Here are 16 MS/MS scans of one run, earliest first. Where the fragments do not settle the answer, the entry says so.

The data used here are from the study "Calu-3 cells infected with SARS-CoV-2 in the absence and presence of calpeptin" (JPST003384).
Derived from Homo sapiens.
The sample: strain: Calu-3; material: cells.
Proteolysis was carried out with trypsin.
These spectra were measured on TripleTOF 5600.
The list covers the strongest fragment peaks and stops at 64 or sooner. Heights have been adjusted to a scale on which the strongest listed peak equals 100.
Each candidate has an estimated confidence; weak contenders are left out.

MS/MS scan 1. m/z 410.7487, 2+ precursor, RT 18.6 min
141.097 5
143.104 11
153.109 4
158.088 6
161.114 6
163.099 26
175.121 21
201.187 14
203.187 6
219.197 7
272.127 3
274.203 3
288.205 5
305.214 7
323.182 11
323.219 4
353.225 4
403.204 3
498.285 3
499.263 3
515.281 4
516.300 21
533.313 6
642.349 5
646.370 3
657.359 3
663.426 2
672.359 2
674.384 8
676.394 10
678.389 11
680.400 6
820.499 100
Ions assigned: no ion series assigned
Top candidate: none found

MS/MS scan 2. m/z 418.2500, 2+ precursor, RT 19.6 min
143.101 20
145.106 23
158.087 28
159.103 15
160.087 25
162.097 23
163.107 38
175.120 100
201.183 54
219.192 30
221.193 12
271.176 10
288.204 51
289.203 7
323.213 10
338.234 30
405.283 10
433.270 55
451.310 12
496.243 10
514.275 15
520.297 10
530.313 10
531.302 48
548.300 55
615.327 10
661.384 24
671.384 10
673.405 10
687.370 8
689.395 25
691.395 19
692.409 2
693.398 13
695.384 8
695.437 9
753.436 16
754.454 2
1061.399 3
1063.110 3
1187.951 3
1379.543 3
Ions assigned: no ion series assigned
Top candidate: unassigned

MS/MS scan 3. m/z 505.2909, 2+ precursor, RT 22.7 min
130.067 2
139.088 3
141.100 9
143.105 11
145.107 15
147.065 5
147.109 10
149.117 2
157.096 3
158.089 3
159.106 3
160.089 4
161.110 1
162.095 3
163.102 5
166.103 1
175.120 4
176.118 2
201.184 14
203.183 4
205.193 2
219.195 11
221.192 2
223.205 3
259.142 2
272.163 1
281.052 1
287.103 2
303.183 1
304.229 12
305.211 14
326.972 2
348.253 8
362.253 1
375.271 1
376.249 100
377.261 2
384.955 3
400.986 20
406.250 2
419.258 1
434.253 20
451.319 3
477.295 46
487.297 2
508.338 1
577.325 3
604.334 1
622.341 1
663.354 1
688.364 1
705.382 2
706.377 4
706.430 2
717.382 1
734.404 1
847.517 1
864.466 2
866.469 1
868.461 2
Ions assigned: no ion series assigned
Top candidate: no confident match

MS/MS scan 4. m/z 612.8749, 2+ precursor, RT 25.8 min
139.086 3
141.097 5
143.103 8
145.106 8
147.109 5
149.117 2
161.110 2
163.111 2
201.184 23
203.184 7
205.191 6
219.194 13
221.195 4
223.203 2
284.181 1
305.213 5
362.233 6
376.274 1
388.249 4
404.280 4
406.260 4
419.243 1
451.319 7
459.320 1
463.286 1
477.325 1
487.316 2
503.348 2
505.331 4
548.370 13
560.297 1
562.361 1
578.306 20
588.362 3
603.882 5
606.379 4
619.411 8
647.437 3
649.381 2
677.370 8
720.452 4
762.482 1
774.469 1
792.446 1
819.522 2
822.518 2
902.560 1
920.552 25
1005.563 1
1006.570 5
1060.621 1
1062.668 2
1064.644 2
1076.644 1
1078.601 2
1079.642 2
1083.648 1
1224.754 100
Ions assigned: no ion series assigned
Top candidate: unassigned

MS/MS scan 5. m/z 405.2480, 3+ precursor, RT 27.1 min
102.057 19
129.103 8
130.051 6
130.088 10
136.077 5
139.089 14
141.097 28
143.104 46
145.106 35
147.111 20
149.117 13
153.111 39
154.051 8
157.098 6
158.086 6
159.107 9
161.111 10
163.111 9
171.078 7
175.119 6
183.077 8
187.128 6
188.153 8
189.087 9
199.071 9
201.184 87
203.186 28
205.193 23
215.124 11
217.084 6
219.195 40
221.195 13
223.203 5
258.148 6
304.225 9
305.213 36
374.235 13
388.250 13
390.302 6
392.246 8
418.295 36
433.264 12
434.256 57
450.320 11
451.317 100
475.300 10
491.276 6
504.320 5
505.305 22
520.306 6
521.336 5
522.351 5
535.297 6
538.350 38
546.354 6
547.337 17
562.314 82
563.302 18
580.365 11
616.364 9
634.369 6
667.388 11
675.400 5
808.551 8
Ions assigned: no ion series assigned
Top candidate: not identified

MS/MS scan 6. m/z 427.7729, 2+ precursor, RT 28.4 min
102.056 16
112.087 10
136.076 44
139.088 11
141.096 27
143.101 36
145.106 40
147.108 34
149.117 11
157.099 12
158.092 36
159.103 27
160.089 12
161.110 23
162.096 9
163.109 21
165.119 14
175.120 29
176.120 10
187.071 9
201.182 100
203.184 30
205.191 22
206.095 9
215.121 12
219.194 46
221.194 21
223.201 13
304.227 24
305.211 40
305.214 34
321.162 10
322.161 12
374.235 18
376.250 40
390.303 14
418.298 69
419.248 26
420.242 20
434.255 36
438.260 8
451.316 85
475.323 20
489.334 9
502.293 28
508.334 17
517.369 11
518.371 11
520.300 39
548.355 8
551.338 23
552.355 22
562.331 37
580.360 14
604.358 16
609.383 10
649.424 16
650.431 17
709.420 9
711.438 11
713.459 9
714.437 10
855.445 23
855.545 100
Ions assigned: no ion series assigned
Top candidate: no confident match

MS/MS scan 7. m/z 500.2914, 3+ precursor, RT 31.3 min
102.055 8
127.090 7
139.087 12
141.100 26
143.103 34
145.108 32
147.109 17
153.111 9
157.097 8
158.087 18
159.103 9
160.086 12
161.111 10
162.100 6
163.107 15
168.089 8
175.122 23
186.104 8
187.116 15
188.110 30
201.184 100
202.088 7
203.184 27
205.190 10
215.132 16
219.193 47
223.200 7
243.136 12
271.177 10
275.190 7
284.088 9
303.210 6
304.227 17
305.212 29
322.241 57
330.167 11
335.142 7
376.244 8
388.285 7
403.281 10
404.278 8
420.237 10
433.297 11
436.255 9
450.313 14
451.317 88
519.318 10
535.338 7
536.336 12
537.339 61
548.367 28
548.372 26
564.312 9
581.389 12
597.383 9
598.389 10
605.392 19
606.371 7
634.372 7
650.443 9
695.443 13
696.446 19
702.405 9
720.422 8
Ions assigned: no ion series assigned
Top candidate: unknown

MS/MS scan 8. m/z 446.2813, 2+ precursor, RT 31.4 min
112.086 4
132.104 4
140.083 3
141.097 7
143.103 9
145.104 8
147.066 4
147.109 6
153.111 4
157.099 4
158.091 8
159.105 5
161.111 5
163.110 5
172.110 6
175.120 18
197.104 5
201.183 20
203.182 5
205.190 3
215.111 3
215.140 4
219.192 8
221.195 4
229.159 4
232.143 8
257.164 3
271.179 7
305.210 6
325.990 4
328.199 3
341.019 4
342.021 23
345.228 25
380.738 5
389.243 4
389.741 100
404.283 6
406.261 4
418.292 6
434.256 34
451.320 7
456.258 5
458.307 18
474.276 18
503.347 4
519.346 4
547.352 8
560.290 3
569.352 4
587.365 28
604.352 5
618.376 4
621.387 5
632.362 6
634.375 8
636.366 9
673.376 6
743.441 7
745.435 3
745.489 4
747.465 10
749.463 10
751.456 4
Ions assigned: no ion series assigned
Top candidate: unknown

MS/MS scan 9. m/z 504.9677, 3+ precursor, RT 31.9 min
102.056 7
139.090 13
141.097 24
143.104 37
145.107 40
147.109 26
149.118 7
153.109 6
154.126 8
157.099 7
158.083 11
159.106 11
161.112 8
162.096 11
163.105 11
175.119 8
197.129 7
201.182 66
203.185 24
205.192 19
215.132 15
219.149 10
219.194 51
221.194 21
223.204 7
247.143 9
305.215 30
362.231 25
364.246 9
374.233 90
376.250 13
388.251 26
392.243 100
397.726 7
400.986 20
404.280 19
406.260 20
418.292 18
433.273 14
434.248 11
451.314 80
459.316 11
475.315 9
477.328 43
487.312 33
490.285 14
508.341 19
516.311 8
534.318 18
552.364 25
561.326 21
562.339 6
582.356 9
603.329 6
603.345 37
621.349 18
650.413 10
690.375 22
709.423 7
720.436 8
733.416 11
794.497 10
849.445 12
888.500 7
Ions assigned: no ion series assigned
Top candidate: none found

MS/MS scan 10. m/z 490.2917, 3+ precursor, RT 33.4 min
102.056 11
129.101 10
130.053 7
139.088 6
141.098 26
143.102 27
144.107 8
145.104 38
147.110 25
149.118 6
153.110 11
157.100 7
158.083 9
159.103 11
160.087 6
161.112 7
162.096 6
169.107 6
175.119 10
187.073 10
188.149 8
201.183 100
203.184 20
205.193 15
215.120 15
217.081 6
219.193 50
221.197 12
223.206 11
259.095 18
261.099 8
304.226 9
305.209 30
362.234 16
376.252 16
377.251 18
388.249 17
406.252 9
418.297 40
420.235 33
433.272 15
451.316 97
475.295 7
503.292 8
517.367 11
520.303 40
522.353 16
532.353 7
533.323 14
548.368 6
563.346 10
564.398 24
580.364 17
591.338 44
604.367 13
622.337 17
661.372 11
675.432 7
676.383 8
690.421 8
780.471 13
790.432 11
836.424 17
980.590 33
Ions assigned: imm(E) 102.056 | b1 418.297 | y1 451.316 | b2 533.323 | y2 580.364 | b3 604.367
Top candidate: (itraq8)-LDAEREK(itraq8)
Confidence: 40%
Next best: (itraq8)-DLAGEVEK(itraq8) (20%); another sequence or form (40%)

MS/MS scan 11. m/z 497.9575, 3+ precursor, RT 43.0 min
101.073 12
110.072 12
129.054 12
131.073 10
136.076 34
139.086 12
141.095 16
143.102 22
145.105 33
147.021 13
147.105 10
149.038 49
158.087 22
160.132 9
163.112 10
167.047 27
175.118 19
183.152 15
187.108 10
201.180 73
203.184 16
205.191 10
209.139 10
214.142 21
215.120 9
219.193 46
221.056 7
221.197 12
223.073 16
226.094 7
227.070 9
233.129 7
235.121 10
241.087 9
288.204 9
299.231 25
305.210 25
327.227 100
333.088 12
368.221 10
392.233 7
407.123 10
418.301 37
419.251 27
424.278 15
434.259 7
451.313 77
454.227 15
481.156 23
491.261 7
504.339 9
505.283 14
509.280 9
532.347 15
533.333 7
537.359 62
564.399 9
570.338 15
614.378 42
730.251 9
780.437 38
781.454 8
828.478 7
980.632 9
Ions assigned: imm(Y) 136.076 | y1 175.118 | y2 288.204 | tag ion 305.210 | b1 418.301 | y5 570.338 | y7-17 780.437
Top candidate: (itraq8)-IYNNIPANLR
Confidence: 35%
Next best: another sequence or form (65%)

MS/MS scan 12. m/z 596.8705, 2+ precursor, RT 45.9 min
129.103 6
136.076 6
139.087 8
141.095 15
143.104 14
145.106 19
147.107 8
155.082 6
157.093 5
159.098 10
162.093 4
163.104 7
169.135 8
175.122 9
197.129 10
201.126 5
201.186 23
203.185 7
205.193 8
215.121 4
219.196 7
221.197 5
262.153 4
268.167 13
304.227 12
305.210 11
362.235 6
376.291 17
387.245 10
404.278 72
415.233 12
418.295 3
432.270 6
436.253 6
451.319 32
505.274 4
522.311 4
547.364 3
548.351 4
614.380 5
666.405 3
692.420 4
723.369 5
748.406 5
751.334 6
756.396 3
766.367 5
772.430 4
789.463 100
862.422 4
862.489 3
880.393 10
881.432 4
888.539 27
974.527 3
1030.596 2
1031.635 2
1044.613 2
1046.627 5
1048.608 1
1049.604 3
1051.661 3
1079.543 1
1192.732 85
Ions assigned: y1 175.122 | y2 262.153 | PGI internal 268.167 | a1 376.291 | b1 404.278 | y4-17 505.274 | y4 522.311 | y6 692.420 | y7-17 772.430 | y7 789.463
Top candidate: (itraq8)-VPGIFISR
Confidence: 55%
Next best: another sequence or form (45%)

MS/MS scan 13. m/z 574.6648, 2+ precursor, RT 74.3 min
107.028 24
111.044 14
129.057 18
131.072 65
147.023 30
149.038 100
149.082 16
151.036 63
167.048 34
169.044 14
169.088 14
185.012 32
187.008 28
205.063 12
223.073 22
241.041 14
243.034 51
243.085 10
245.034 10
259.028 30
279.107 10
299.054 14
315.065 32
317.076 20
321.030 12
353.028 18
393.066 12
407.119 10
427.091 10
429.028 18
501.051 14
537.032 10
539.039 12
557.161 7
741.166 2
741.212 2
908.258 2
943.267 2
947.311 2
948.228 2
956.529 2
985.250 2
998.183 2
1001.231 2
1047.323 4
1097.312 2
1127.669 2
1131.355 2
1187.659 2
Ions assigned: no ion series assigned
Top candidate: no reliable match

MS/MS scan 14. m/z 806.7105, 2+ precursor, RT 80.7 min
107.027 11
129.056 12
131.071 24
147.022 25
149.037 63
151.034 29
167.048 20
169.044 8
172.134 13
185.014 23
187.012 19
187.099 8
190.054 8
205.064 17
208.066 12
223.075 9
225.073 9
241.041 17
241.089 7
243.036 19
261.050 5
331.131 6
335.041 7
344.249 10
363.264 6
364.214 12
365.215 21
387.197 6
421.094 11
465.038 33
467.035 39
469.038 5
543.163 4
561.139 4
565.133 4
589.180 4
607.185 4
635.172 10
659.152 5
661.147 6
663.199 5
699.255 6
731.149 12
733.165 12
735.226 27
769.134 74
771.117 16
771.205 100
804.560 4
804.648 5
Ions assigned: no ion series assigned
Top candidate: no confident match

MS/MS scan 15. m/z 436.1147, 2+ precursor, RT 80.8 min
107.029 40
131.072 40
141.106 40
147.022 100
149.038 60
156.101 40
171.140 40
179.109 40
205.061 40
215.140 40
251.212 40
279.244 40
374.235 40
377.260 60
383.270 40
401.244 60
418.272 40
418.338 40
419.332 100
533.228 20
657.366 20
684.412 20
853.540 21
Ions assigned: no ion series assigned
Top candidate: no reliable match

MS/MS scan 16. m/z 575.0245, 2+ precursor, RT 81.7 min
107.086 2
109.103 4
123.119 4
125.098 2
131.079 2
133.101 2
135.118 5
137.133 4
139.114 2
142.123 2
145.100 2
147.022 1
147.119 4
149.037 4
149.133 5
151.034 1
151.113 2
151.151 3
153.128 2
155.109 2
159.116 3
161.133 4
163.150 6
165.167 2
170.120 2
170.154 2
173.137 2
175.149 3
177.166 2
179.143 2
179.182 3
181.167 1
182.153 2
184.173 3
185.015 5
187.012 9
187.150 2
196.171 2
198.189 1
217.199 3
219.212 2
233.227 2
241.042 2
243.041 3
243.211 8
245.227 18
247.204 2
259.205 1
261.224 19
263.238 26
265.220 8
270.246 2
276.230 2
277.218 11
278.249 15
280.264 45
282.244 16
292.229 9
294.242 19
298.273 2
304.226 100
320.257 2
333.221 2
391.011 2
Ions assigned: no ion series assigned
Top candidate: unidentified